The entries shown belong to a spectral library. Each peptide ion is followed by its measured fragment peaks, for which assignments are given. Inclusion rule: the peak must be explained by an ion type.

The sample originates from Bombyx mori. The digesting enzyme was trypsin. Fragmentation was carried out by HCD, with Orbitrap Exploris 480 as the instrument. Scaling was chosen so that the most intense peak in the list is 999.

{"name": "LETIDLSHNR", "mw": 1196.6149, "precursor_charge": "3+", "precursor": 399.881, "msms": [[175.120,158,"y1+"],[201.125,138,"internal-LS"],[203.104,87,"internal-ET-CO"],[213.088,112,"internal-ET-H2O"],[213.616,38,"y3++"],[215.140,625,"a2+"],[225.100,31,"internal-SH"],[229.120,97,"internal-ID"],[231.099,89,"internal-ET"],[243.135,155,"b2+"],[252.111,24,"internal-HN"],[257.132,51,"y4++"],[272.137,40,"y2-NH3+"],[289.164,116,"y2+"],[313.675,52,"y5++"],[326.173,54,"b3-H2O+"],[330.168,132,"internal-TID"],[339.144,24,"internal-SHN"],[371.190,81,"y6++"],[409.198,44,"y3-NH3+"],[426.224,237,"y3+"],[478.252,22,"y8++"],[495.248,27,"y4-H2O+"],[496.230,58,"y4-NH3+"],[513.256,587,"y4+"],[533.774,19,"y9-H2O++"],[608.327,24,"y5-H2O+"],[626.341,402,"y5+"],[723.359,58,"y6-H2O+"],[724.341,97,"y6-NH3+"],[741.368,999,"y6+"],[854.453,138,"y7+"]]}
ID confidence: almost certain

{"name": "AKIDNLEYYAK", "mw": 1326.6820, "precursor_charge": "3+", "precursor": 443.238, "msms": [[147.114,999,"y1+"],[200.141,349,"b2+"],[218.152,932,"y2+"],[343.162,134,"internal-IDN"],[381.217,400,"y3+"],[428.257,137,"b4+"],[542.297,254,"b5+"],[544.280,507,"y4+"],[673.327,314,"y5+"]]}
ID confidence: almost certain

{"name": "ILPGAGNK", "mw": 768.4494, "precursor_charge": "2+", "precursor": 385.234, "msms": [[84.081,299,"immonium K-NH3"],[86.097,999,"immonium L/I"],[87.056,32,"immonium N"],[129.103,288,"y1-H2O+"],[130.087,89,"y1-NH3+"],[147.114,108,"y1+"],[199.182,425,"a2+"],[226.121,69,"internal-PGA"],[227.177,93,"b2+"],[261.157,47,"y2+"],[272.149,314,"y6++"],[283.141,59,"internal-PGAG"],[318.180,46,"y3+"],[389.214,48,"y4+"],[397.186,49,"internal-PGAGN"],[446.238,205,"y5+"],[526.269,43,"y6-NH3+"],[543.292,460,"y6+"]]}
ID confidence: almost certain

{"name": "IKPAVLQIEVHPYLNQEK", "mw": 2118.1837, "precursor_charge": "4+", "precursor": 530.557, "msms": [[197.129,158,"b4-NH3++"],[242.188,94,"b2+"],[258.147,72,"y2-H2O+"],[268.168,425,"internal-PAV"],[348.169,81,"internal-EVH-H2O"],[366.181,126,"internal-EVH"],[381.252,114,"internal-PAVL"],[396.264,219,"internal-KPAV"],[446.235,67,"y7++"],[479.265,82,"internal-IEVH"],[492.327,105,"b5-NH3+"],[509.351,202,"b5+"],[514.766,93,"y8++"],[518.262,121,"y4+"],[537.346,82,"b10-H2O++"],[631.349,101,"y5+"],[685.371,117,"y11++"],[740.887,130,"y12-NH3++"],[745.357,69,"internal-PYLNQE"],[794.412,116,"y6+"],[874.441,105,"y7-NH3+"],[891.463,999,"y7+"],[930.502,83,"y16-H2O++"],[1028.522,159,"y8+"],[1256.650,78,"y10+"]]}
ID confidence: almost certain